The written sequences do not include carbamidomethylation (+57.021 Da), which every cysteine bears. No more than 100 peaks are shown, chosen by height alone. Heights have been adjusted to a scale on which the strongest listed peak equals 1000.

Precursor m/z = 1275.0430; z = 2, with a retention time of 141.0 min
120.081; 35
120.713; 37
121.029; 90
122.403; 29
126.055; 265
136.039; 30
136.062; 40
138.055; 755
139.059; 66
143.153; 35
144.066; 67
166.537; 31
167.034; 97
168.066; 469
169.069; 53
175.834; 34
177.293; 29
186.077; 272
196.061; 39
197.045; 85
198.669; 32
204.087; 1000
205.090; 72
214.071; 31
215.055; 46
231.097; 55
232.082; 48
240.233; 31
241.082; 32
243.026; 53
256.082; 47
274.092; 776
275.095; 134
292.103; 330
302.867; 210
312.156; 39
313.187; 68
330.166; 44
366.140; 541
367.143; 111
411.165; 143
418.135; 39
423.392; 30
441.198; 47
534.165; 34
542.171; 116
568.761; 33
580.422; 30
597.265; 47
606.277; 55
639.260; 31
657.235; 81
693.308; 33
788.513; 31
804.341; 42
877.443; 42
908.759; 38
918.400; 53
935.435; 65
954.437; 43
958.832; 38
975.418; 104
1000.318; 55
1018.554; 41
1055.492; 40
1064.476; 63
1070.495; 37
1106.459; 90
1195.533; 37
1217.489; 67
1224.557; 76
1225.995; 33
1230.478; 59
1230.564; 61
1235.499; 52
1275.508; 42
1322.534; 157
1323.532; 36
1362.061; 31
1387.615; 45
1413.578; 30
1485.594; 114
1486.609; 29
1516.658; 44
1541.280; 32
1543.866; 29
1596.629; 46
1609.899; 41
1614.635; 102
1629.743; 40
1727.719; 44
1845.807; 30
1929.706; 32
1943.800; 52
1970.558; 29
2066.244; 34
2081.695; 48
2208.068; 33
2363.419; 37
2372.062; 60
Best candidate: DLTEFSELEYSEMGSSFSVS[+79.9663]PK
Probability correct: 0.99
Mods: phosphorylation on S20
Calculated mass: 2548.0604 Da
Protein's organism: Homo sapiens
Observed mass: 2548.071 Da
Peak annotations: 411.165 [y3 +S[+79.9663]PK], 597.265 [y5 +SV], 918.400 [y8 +SSF], 975.418 [y9 +G], 1106.459 [y10 +M], 1235.499 [y11 +E], 1322.534 [y12 +S], 1485.594 [y13 +Y], 1614.635 [y14 +E], 1727.719 [y15 +L], 1943.800 [y17 +SE], 330.166 [b3 +DLT], 606.277 [b5 +EF], 693.308 [b6 +S], 935.435 [b8 +EL], 1064.476 [b9 +E], 313.187 [y3-H3PO4], 877.443 [y9-H3PO4], 1217.489 [y11-H2O], 1224.557 [y12-H3PO4], 1387.615 [y13-H3PO4], 1516.658 [y14-H3PO4], 1596.629 [y14-H2O], 1629.743 [y15-H3PO4], 1845.807 [y17-H3PO4], 312.156 [b3-H2O], 441.198 [b4-H2O], 804.341 [b7-H2O], 120.081 [immonium F], 1323.532 [y12 isotope], 1486.609 [y13 isotope]

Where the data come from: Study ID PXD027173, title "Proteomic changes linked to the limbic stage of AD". The sample derives from Homo sapiens. Sample conditions: material: brain tissue, entorhinal cortex; clinical group: Alzheimer's disease (Braak stage III-IV); extract: Fe(III)-IMAC phosphopeptide enrichment. Digestion: trypsin. Measured on Q Exactive HF (HCD).